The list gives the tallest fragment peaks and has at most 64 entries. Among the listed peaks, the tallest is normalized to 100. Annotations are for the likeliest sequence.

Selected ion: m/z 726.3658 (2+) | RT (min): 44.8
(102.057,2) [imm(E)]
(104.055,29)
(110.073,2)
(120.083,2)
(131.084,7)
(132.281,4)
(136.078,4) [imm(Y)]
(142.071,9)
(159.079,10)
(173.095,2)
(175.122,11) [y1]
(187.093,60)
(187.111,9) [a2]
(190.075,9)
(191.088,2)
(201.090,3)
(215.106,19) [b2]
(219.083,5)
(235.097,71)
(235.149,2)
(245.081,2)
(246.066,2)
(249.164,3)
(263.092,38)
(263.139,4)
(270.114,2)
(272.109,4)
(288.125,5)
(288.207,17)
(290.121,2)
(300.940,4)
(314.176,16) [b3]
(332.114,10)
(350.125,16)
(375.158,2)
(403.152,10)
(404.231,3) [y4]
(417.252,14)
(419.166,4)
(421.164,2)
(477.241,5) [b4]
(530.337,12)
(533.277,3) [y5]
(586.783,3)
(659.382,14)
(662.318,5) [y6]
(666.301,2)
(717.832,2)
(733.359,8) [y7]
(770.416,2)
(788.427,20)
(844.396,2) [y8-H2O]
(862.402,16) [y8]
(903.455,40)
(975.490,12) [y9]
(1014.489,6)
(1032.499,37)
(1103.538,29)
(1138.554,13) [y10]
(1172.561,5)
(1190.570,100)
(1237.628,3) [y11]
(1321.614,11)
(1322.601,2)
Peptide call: DVVYIEAEESAAR
Confidence: secure
Mass error: +15.9 ppm
Backbone bonds with an ion: 9 of 12
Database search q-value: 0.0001
Protein: Isoleucine--tRNA ligase (ileS, A0A1D2JR27)
Organism: Brochothrix thermosphacta
Observed mass: 1450.717 Da
Apparently also in the isolation window: MMSAEDEEIELR [z=2] - 263.092 (b2); 288.207 (y2); 350.125 (b3); 417.252 (y3); 421.164 (b4); 530.337 (y4); 659.382 (y5); 788.427 (y6); 903.455 (y7); 1032.499 (y8); 1103.538 (y9); 1190.570 (y10); 1321.614 (y11)

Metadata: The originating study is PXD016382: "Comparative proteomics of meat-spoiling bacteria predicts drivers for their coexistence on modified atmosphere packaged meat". Experimental condition: material: bacterial cells; medium: meat simulation medium; time: exponential growth phase. Digested with trypsin. Peptides were fragmented with HCD and the spectra were recorded on Q Exactive HF-X.